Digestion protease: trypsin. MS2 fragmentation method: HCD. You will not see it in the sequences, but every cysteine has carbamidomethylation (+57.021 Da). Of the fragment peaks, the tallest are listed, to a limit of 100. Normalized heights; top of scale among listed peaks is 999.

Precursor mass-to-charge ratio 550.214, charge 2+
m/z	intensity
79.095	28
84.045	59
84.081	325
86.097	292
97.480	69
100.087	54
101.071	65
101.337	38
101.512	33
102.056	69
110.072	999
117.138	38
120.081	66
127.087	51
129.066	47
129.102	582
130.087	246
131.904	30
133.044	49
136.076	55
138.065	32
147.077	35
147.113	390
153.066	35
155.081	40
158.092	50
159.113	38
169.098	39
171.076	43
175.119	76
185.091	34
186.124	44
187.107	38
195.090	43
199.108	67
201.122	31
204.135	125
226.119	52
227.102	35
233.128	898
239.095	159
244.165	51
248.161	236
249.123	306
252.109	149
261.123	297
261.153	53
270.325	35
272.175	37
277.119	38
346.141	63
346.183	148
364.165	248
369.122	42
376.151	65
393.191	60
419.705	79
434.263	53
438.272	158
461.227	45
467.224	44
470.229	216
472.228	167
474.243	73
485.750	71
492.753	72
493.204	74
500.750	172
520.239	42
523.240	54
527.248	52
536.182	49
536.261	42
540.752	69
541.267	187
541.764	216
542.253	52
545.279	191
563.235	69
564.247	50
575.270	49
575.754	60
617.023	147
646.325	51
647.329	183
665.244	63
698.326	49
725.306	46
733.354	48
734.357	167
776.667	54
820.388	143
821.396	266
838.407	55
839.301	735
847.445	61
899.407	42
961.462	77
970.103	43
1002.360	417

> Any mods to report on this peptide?
No.

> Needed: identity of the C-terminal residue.
The residue is lysine (K).

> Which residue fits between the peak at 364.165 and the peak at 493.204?
Spacing 129.039 -> glutamate (E), residue mass 129.043.

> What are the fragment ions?
ion	m/z
y(1)+ +K	147.113
y(2)+ +G	204.135
y(3)+ +C	364.165
y(4)+ +E	493.204
y(5)+ +A	564.247
y(7)+ +DC	839.301
y(8)+ +Y	1002.360
b(2)+ +PY	261.123
b(3)+ +D	376.151
b(4)+ +C	536.182
y(1)-H2O+	129.102
y(1)-NH3+	130.087
y(2)-H2O+	186.124
y(2)-NH3+	187.107
a(2)+	233.128
Imm-E-H2O	84.045
Imm-K-NH3	84.081
Imm-E	102.056
Imm-C(cam)	133.044
Imm-Y	136.076

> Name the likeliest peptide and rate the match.
PYDCAECGK
Est. probability: 99%
Further peaks fit a co-eluting peptide: EFSSTAQGNR, 2+, precursor 548.76. Ions: y(1)+ 175.119, b(2)+ 277.119, y(3)+ 346.183, y(4)+ 474.243, y(5)+ 545.279, y(6)+ 646.325, y(8)+ 820.388